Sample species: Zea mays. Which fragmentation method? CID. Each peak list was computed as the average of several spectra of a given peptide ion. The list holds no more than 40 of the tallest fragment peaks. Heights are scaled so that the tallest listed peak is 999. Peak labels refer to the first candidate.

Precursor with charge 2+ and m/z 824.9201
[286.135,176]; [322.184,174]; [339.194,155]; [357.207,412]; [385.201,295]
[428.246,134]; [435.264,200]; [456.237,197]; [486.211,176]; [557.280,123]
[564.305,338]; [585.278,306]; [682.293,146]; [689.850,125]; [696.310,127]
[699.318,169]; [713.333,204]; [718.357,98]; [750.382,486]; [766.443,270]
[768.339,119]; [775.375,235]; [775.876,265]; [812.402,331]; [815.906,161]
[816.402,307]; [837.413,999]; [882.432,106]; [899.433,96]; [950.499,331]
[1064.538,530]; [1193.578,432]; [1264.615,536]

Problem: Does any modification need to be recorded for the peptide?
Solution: Yes (deamidation on N2).

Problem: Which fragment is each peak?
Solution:
322.184,y2
435.264,y3
564.305,y4
750.382,y5
837.413,y6
950.499,y7
1064.538,y8
1193.578,y9
1264.615,y10
775.375,y13²⁺
385.201,b4
456.237,b5
585.278,b6
699.318,b7
812.402,b8
899.433,b9
682.293,b7-NH3
357.207,a4
428.246,a5
557.280,a6
815.906,p-H2O²⁺
816.402,p-NH3²⁺
286.135,int N[+0.9840]GI
775.876,y13²⁺ 13C

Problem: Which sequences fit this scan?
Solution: VN[+0.9840]GIAENLSWEIFR
Estimated probability: 99%
Close rivals: none found

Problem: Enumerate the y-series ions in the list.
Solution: y2, y3, y4, y5, y6, y7, y8, y9, y10 and y13.

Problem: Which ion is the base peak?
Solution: m/z 837.413 is identified as y6, representing the last 6 residues (SWEIFR), charge 1+.

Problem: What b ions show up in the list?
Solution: b4, b5, b6, b7, b8 and b9.

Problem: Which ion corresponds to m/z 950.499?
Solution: m/z: 950.499 | Ion: y7 | Description: the last 7 residues (LSWEIFR), charge 1+